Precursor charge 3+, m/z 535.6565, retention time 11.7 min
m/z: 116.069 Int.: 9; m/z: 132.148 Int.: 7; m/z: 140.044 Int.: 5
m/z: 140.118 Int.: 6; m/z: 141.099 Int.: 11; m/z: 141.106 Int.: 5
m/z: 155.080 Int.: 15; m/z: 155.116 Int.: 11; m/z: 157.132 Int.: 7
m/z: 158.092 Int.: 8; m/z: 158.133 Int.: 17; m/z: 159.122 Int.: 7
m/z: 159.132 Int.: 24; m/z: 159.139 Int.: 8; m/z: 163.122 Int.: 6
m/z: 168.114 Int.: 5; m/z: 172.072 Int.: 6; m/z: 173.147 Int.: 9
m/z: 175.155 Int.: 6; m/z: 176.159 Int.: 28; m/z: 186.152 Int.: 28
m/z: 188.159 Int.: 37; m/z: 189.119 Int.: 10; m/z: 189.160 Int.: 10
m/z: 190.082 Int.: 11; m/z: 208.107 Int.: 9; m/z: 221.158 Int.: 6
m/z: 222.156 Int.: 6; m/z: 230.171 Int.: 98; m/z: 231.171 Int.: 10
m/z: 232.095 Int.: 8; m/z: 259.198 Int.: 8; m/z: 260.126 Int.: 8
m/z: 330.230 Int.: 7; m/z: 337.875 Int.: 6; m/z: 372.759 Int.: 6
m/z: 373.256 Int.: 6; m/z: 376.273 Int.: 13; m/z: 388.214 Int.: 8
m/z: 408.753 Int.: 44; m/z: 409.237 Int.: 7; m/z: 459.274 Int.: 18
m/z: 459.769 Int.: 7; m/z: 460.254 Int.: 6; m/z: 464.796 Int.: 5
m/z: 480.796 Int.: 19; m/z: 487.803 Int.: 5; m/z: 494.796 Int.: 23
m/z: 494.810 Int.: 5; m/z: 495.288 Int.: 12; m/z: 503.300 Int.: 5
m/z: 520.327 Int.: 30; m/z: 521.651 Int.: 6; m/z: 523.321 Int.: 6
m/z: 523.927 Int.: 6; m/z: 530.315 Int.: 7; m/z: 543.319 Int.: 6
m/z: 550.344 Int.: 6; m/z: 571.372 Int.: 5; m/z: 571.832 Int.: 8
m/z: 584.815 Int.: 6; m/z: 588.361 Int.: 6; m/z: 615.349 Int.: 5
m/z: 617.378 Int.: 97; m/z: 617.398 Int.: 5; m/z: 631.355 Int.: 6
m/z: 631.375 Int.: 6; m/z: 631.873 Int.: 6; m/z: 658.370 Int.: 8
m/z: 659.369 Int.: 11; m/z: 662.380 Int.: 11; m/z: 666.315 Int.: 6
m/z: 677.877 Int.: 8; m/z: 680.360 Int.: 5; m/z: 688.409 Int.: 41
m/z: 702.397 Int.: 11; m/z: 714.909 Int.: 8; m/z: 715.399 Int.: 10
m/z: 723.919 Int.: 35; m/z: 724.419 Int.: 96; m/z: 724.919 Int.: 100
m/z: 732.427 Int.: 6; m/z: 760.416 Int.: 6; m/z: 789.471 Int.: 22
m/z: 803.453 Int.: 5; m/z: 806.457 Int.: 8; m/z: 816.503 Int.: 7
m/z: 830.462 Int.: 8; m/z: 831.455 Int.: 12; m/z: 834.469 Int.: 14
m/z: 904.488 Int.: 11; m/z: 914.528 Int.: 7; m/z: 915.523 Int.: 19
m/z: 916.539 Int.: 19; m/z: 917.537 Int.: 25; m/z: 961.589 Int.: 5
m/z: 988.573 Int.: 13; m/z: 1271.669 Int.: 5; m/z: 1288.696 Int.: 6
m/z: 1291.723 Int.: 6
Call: [TMT6plex]-NK[TMT6plex]DTAPGSK[TMT6plex]
Estimated confidence: very high
Not ruled out: none
Calculated monoisotopic mass: 1603.9502 Da
Precursor error: -1.6 ppm
Intensity explained: 34%
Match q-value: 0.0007
Precursor neutral mass: 1603.948 Da
Order not shown by the fragments: none
Peak labels: 230.171 (tag ion), 617.378 (y4), 408.753 (b3++), 688.409 (y5), 520.327 (y3), 917.537 (b4), 494.796 (b5++), 789.471 (y6), 459.274 (b4++), 376.273 (y1), 988.573 (b5), 904.488 (y7), 571.832 (b7++), 816.503 (b3), 543.319 (b6++), 631.873 (y8++ iso1), 631.375 (y8++), 503.300 (y3-NH3), 615.349 (b8++)

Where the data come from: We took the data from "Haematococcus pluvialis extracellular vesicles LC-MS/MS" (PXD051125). Conditions of this sample: organism: Haematococcus pluvialis; material: extracellular vesicles from culture medium; treatment: high light (350 µmol/m2/s) and sodium acetate (45 mM) stress; extract: exosome protein extraction kit, tryptic peptides; method: TMT labelling, HPLC fractionation, LC-MS/MS. Proteins were digested with trypsin.